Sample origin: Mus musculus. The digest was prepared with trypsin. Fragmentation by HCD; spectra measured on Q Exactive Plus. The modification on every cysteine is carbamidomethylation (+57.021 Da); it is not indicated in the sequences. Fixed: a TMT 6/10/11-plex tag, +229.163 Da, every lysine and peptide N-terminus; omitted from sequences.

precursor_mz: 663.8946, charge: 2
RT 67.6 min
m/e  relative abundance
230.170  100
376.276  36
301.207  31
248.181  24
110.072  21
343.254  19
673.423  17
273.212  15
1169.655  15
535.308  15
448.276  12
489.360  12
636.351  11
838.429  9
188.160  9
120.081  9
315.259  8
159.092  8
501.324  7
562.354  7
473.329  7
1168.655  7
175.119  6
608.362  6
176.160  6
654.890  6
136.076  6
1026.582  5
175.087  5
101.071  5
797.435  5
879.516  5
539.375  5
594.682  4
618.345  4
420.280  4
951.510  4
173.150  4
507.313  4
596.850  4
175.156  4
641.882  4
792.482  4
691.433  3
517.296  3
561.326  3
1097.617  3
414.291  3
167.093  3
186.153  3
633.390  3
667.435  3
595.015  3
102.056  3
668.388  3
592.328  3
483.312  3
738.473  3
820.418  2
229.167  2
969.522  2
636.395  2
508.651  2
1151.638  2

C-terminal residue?
It is lysine (K).

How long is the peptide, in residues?
Residue count: 7.

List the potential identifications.
AFSTW(ox)LK
P(correct): 0.90

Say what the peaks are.
376.276,y1
489.360,y2
691.433,y3
792.482,y4
879.516,y5
1026.582,y6
301.207,b1
448.276,b2
535.308,b3
636.351,b4
838.429,b5
951.510,b6
673.423,y3-H2O
517.296,b3-H2O
618.345,b4-H2O
820.418,b5-H2O
273.212,a1
420.280,a2
507.313,a3
608.362,a4
654.890,precursor-H2O++
120.081,imm(F)
159.092,imm(W)
230.170,whole tag

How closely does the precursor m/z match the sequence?
Error in ppm: -0.2 (calculated m/z 663.8947).